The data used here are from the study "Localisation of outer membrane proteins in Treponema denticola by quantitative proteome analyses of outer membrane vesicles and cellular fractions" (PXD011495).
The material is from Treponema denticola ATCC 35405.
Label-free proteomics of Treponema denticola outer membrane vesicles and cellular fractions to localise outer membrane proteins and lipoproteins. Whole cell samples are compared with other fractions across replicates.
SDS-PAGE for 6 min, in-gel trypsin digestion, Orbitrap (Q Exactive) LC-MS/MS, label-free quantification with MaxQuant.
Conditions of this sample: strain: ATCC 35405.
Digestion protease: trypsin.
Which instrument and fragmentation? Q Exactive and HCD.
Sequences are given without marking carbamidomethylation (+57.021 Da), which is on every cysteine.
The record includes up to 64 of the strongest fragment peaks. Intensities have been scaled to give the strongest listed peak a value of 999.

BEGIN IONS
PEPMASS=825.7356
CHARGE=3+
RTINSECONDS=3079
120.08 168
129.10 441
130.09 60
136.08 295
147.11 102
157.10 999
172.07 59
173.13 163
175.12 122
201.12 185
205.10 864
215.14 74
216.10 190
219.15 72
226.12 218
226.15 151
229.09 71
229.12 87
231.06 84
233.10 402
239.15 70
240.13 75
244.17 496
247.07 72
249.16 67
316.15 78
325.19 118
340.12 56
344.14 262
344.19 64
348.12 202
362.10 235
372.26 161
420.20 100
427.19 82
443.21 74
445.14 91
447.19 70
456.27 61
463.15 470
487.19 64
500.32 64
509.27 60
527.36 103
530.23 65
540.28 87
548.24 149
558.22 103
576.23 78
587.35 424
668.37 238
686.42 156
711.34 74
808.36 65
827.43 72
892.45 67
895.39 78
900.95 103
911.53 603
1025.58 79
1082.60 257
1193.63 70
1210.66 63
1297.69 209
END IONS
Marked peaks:
* 120.08 = F immonium
* 129.10 = y(1)-H2O
* 130.09 = y(1)-NH3
* 147.11 = y(1)
* 172.07 = int. GN
* 201.12 = int. DI-CO
* 205.10 = a(2)
* 216.10 = int. QS
* 226.12 = int. PQ
* 226.15 = y(2)-H2O
* 229.09 = int. GNG
* 229.12 = int. DI
* 231.06 = int. DD
* 233.10 = b(2)
* 244.17 = y(2)
* 247.07 = int. MD
* 325.19 = int. PQV
* 344.14 = int. DDI
* 344.19 = int. SQK
* 348.12 = b(3)
* 362.10 = int. MDD
* 372.26 = y(3)
* 443.21 = int. DDIV
* 445.14 = b(4)-H2O
* 456.27 = y(8)++
* 463.15 = b(4)
* 500.32 = y(4)
* 540.28 = int. PQVSQ
* 548.24 = a(5)
* 558.22 = b(5)-H2O
* 576.23 = b(5)
* 587.35 = y(5)
* 668.37 = int. PQVSQK
* 686.42 = y(6)
* 827.43 = y(16)++
* 892.45 = y(17)-NH3++
* 900.95 = y(17)++
* 911.53 = y(8)
* 1025.58 = y(9)
* 1082.60 = y(10)
* 1193.63 = y(11)-NH3
* 1210.66 = y(11)
* 1297.69 = y(12)
Peptide candidates:
- TMDDIVFGNGQSQGNPQVSQKPK - confident, 99%
Modifications: none | Elemental formula: C104H167N31O37S | Explained intensity: 74% | Bond coverage: 17 of 22